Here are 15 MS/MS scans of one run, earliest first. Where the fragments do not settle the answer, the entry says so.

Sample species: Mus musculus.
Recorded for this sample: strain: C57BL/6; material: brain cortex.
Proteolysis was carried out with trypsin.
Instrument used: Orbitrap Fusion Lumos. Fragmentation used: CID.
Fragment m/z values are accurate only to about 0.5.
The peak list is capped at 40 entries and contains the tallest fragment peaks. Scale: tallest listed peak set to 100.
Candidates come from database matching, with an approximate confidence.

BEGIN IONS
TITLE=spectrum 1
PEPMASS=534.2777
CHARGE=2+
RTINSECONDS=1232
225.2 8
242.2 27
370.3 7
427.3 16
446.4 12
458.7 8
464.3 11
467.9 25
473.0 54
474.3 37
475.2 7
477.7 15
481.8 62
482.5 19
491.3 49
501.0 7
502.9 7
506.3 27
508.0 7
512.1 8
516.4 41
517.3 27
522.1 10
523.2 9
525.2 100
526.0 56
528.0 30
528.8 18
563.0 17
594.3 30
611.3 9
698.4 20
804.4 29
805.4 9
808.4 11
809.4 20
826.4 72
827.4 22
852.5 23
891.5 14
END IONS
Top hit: LQQSHPLSAS
Estimated probability: 0.99
Next best: none in contention
Modified residues: none; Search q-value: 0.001; Protein's organism: Mus musculus; Termini: one end was not made by the enzyme
Interpreted peaks: {"y5+": 474.3, "y6+": 611.3, "y7+": 698.4, "y8+": 826.4, "y9++": 477.7, "b2+": 242.2, "b3+": 370.3, "b5+": 594.3, "b7+": 804.4, "b8+": 891.5, "b8++": 446.4, "b9++": 481.8, "y8-H2O+": 808.4, "y8-NH3+": 809.4, "b2-NH3+": 225.2, "precursor-H2O++": 525.2, "y5+ isotope": 475.2, "b7+ isotope": 805.4, "y8+ isotope": 827.4}

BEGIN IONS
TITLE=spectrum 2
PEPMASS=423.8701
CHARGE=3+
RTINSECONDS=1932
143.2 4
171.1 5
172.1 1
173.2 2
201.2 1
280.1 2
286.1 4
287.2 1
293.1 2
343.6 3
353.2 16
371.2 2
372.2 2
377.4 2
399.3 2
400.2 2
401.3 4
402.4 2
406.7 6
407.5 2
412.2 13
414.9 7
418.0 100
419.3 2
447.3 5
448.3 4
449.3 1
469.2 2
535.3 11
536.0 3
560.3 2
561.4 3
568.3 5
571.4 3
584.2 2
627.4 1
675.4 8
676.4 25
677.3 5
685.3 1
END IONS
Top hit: RQN[Deamidated]GQTDFFR
Estimated probability: 0.40
Next best: RQ[Deamidated]NGQTDFFR [0.05]; another sequence or form [0.55]
The site of the modification is ambiguous.
Interpreted peaks, taking the likeliest candidate: {"y3+": 469.2, "b2++": 143.2, "b3+": 400.2, "b7++": 401.3, "precursor-H2O+++": 418.0}

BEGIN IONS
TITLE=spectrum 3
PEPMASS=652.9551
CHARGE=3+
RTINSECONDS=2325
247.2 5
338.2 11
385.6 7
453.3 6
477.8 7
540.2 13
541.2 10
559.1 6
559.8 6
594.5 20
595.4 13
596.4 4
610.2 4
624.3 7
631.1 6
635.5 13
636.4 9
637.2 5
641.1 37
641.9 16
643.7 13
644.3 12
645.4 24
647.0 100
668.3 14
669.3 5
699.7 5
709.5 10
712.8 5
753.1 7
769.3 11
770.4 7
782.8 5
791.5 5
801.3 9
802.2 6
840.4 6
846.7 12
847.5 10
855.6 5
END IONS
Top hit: FVEVM[Oxidation]SEYNATQSDYR via the M+2 peak
Estimated probability: 0.98
Next best: none in contention
Modified residues: oxidation on M5; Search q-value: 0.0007; Protein's organism: Mus musculus
Interpreted peaks: {"y2+": 338.2, "y3+": 453.3, "y4+": 540.2, "y5+": 668.3, "y6+": 769.3, "y7+": 840.4, "y8++": 477.8, "b2+": 247.2, "b11++": 644.3, "b11-H2O++": 635.5, "y5+ isotope": 669.3}

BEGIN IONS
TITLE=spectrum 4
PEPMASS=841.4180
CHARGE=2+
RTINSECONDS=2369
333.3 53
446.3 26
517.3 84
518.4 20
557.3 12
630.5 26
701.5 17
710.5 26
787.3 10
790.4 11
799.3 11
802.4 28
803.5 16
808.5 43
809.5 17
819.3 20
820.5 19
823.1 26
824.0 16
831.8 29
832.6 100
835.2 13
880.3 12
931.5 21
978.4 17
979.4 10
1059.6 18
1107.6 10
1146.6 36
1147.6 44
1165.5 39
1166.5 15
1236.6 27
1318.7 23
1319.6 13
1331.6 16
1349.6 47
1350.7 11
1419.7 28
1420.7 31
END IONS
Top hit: M[Oxidation]ITGDSQETAIAIASR via the M+2 peak
Estimated probability: 0.99
Next best: none in contention
Modified residues: oxidation on M1; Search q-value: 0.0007; Protein's organism: Mus musculus
Interpreted peaks: {"y3+": 333.3, "y4+": 446.3, "y5+": 517.3, "y6+": 630.5, "y7+": 701.5, "y8+": 802.4, "y9+": 931.5, "y10+": 1059.6, "y11+": 1146.6, "y13+": 1318.7, "y14+": 1419.7, "y14++": 710.5, "y5+ isotope": 518.4, "y8+ isotope": 803.5, "y13+ isotope": 1319.6, "y14+ isotope": 1420.7}

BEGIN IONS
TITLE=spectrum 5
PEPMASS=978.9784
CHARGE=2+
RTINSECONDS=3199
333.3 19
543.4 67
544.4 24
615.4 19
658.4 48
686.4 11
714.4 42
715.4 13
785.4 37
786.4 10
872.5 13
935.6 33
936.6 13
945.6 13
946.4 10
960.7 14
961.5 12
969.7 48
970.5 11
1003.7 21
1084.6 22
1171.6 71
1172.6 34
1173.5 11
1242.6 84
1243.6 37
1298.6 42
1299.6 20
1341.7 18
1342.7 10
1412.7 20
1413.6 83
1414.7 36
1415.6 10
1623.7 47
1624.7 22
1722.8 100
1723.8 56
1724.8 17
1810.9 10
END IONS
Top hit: SDEVIAVASM[Oxidation]NYDPIVSK via the M+3 peak
Estimated probability: 0.65
Next best: SDEVIAVASM[Oxidation]N[Deamidated]YDPIVSK via the M+2 peak [0.30]
The 1 Da shift has two readings: isotope or deamidation.
Protein's organism: Mus musculus
Interpreted peaks, taking the likeliest candidate: {"y3+": 333.3, "y5+": 543.4, "y6+": 658.4, "y8+": 935.6, "b6+": 615.4, "b7+": 714.4, "b8+": 785.4, "b9+": 872.5, "a7+": 686.4, "b7+ isotope": 715.4, "b8+ isotope": 786.4, "y8+ isotope": 936.6}

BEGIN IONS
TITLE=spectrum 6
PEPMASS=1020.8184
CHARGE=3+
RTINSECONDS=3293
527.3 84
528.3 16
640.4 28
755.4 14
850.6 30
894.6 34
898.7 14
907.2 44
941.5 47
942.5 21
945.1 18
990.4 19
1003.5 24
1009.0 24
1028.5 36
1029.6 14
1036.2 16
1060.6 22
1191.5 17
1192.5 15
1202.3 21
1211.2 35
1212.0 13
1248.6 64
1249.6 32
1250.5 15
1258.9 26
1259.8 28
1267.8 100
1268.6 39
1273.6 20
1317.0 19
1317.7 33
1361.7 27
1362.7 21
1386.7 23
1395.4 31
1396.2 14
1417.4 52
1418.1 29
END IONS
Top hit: VQAEN[Deamidated]DFGKGPEPDTIIGYSGEDLPSAPR
Estimated probability: 0.85
Next best: another sequence or form [0.15]
Modified residues: deamidation on N5; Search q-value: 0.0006; Protein's organism: Mus musculus
Interpreted peaks: {"y5+": 527.3, "y6+": 640.4, "y7+": 755.4, "y9+": 941.5, "y10+": 1028.5, "y11+": 1191.5, "y12+": 1248.6, "y13+": 1361.7, "y17++": 894.6, "y20++": 1036.2, "y24++": 1259.8, "y25++": 1317.0, "y27++": 1417.4, "y27+++": 945.1, "b9+": 990.4, "b12+": 1273.6, "b16++": 850.6, "b17++": 907.2, "b20++": 1060.6, "b23++": 1211.2, "b24++": 1267.8, "b27++": 1395.4, "y23++ or b23-H2O++": 1202.3, "y5+ isotope": 528.3, "y9+ isotope": 942.5, "y10+ isotope": 1029.6, "y11+ isotope": 1192.5, "y12+ isotope": 1249.6, "y13+ isotope": 1362.7}

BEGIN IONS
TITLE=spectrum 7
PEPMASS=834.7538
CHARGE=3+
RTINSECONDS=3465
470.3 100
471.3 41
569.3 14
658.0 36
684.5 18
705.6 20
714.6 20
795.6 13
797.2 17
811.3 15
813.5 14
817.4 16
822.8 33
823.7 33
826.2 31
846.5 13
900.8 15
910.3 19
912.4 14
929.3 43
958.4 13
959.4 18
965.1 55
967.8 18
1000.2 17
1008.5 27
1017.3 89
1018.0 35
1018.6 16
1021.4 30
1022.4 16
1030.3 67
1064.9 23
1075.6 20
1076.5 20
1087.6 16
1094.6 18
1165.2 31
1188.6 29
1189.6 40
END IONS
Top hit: QAQLQELTYLN[Deamidated]GGSENADVPVVR
Estimated probability: 0.75
Next best: QAQLQELTYLNGGSEN[Deamidated]ADVPVVR [0.05]; another sequence or form [0.20]
The site of the modification is ambiguous.
Interpreted peaks, taking the likeliest candidate: {"y4+": 470.3, "y6+": 684.5, "y13++": 658.0, "y14++": 714.6, "y16++": 846.5, "b7+": 811.3, "b8+": 912.4, "b9+": 1075.6, "b10+": 1188.6, "b15++": 817.4, "b17++": 910.3, "b19++": 1017.3, "y14-H2O++": 705.6, "y5+ or b5+": 569.3, "y18++ or b18++": 967.8, "y4+ isotope": 471.3}

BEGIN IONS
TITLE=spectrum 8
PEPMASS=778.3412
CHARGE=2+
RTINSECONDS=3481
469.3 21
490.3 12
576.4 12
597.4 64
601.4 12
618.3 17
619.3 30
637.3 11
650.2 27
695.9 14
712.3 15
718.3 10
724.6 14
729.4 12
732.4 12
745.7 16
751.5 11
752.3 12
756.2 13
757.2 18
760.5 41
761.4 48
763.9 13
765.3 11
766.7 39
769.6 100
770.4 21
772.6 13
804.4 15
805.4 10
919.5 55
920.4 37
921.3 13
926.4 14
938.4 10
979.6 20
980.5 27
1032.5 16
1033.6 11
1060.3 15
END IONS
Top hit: DGTM[Oxidation]TIDWQEWR via the M+2 peak
Estimated probability: 0.85
Next best: another sequence or form [0.15]
Modified residues: oxidation on M4; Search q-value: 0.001; Protein's organism: Mus musculus
Interpreted peaks: {"y3+": 490.3, "y4+": 618.3, "y5+": 804.4, "y6+": 919.5, "y7+": 1032.5, "b7-H2O+": 732.4, "y6+ isotope": 920.4, "y7+ isotope": 1033.6}

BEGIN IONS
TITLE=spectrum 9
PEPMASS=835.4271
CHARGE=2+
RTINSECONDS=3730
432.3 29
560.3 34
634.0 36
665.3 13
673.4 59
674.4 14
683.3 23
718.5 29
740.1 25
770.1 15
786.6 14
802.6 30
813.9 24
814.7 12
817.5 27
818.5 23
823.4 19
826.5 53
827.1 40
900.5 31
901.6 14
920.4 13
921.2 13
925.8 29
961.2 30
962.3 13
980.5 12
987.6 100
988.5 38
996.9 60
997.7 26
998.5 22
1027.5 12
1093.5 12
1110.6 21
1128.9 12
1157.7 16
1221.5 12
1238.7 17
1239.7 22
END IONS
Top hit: FSM[Oxidation]EGISNILQSGIR via the M+2 peak
Estimated probability: 0.99
Next best: none in contention
Modified residues: oxidation on M3; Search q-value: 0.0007; Protein's organism: Mus musculus
Interpreted peaks: {"y4+": 432.3, "y5+": 560.3, "y6+": 673.4, "y7+": 786.6, "y8+": 900.5, "y9+": 987.6, "y11+": 1157.7, "y6+ isotope": 674.4, "y8+ isotope": 901.6, "y9+ isotope": 988.5}

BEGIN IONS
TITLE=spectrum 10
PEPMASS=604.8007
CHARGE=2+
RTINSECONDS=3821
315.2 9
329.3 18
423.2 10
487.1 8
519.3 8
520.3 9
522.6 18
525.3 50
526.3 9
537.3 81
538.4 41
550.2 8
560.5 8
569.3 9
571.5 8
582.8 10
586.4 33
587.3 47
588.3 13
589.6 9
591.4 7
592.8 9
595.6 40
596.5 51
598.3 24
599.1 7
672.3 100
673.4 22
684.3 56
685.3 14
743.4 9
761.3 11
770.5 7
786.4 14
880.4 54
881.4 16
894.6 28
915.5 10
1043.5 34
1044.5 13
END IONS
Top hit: TLNPVFNEQF
Estimated probability: 0.99
Next best: none in contention
Modified residues: none; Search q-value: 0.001; Protein's organism: Mus musculus; Termini: one end was not made by the enzyme
Interpreted peaks: {"y3+": 423.2, "y4+": 537.3, "y5+": 684.3, "y7+": 880.4, "b3+": 329.3, "b5+": 525.3, "b6+": 672.3, "b7+": 786.4, "b8+": 915.5, "b9+": 1043.5, "y4-H2O+": 519.3, "y4-NH3+": 520.3, "precursor-H2O++": 595.6, "b5+ isotope": 526.3, "b6+ isotope": 673.4, "y5+ isotope": 685.3, "y7+ isotope": 881.4, "b9+ isotope": 1044.5}

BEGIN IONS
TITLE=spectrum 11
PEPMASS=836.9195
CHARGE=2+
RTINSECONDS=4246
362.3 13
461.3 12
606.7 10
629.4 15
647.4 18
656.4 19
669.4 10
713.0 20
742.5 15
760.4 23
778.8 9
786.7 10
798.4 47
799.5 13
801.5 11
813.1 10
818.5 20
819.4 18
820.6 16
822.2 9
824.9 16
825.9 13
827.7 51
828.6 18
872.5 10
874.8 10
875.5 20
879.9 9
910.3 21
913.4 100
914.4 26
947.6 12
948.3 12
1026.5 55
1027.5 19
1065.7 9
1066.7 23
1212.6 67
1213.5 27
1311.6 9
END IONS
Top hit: TFLVWIN[Deamidated]EEDHLR
Estimated probability: 0.98
Next best: none in contention
Modified residues: deamidation on N7; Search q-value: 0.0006; Protein's organism: Mus musculus
Interpreted peaks: {"y5+": 669.4, "y6+": 798.4, "y7+": 913.4, "y8+": 1026.5, "y9+": 1212.6, "y10+": 1311.6, "y10++": 656.4, "y11++": 713.0, "y12++": 786.7, "b3+": 362.3, "b4+": 461.3, "b5+": 647.4, "b6+": 760.4, "b7+": 875.5, "b5-H2O+": 629.4, "b6-H2O+": 742.5, "precursor-H2O++": 827.7, "y6+ isotope": 799.5, "y7+ isotope": 914.4, "y8+ isotope": 1027.5, "y9+ isotope": 1213.5}

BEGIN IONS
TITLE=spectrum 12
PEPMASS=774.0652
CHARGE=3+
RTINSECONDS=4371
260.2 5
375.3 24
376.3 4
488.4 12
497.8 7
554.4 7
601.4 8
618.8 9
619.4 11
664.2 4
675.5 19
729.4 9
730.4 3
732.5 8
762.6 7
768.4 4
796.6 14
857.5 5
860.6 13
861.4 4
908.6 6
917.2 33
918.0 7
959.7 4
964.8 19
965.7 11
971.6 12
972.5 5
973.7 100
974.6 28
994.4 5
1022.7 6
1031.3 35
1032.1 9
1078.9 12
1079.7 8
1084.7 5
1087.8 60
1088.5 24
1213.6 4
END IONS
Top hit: N[Deamidated]GGHEADAQILELNQQLLDLK
Estimated probability: 0.90
Next best: NGGHEADAQ[Deamidated]ILELNQQLLDLK [0.05]
The site of the modification is ambiguous.
Modified residues: deamidation on N1; Protein's organism: Mus musculus
Interpreted peaks, taking the likeliest candidate: {"y2+": 260.2, "y3+": 375.3, "y4+": 488.4, "y5+": 601.4, "y6+": 729.4, "y7+": 857.5, "y8+": 971.6, "y9+": 1084.7, "y10+": 1213.6, "b10+": 994.4, "b10++": 497.8, "b11++": 554.4, "b12++": 618.8, "b13++": 675.5, "b14++": 732.5, "b15++": 796.6, "b16++": 860.6, "b17++": 917.2, "b18++": 973.7, "b19++": 1031.3, "b20++": 1087.8, "b18-H2O++ or b18-NH3++": 964.8, "b20-H2O++ or b20-NH3++": 1078.9, "precursor-H2O+++": 768.4, "y3+ isotope": 376.3, "y6+ isotope": 730.4, "y8+ isotope": 972.5}

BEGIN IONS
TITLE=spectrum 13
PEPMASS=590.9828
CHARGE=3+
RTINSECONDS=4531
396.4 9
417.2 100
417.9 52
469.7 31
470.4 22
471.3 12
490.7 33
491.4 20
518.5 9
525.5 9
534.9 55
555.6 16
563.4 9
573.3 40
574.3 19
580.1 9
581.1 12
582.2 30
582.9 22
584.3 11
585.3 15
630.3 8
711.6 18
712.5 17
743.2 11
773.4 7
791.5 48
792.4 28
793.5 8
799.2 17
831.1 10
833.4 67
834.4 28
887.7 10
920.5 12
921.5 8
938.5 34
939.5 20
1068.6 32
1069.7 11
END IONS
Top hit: TQITYLAFPGEM[Oxidation]LLR via the M+2 peak
Estimated probability: 0.70
Next best: another sequence or form [0.30]
Interpreted peaks: {"y9++": 525.5, "y10++": 582.2, "b7+": 791.5, "b7++": 396.4, "b8+": 938.5, "b8++": 469.7, "b9++": 518.5, "b7-H2O+": 773.4, "b8-H2O+": 920.5, "b7+ isotope": 792.4, "b8+ isotope": 939.5}

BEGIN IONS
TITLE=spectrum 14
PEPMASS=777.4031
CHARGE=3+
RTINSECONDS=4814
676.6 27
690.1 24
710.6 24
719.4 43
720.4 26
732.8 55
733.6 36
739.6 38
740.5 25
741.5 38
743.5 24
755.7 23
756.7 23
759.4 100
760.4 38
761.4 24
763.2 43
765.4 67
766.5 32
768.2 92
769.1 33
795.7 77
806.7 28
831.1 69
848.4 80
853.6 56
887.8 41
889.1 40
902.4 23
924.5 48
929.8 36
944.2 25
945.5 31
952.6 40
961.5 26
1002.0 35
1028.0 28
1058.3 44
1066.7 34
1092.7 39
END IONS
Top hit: VVELLADIVQN[Deamidated]SSLEDSQIEK
Estimated probability: 0.80
Next best: VVELLADIVQ[Deamidated]NSSLEDSQIEK [0.15]
The site of the modification is ambiguous.
Protein's organism: Mus musculus
Interpreted peaks, taking the likeliest candidate: {"y6+": 719.4, "y7+": 848.4, "y8+": 961.5, "y12++": 690.1, "y13++": 739.6, "y16++": 889.1, "y17++": 945.5, "y18++": 1002.0, "y19++": 1066.7, "b9+": 952.6, "b15++": 806.7, "b19++": 1028.0, "b20++": 1092.7, "b13-H2O++": 676.6, "b8+ or y15++": 853.6}

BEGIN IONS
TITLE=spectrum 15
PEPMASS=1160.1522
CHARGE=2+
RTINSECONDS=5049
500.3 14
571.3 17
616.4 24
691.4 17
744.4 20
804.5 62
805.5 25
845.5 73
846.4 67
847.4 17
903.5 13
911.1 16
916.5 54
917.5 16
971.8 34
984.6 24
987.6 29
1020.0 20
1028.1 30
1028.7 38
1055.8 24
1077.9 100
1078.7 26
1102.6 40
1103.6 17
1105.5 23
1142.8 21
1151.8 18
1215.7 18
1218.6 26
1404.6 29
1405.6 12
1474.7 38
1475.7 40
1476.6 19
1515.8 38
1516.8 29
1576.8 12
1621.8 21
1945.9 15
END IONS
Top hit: LPPNVVAIPDVVQAATGADILVF
Estimated probability: 0.55
Next best: another sequence or form [0.45]
Interpreted peaks: {"y11+": 1105.5, "y15+": 1515.8, "b7+": 691.4, "b8+": 804.5, "b8+ isotope": 805.5, "y15+ isotope": 1516.8}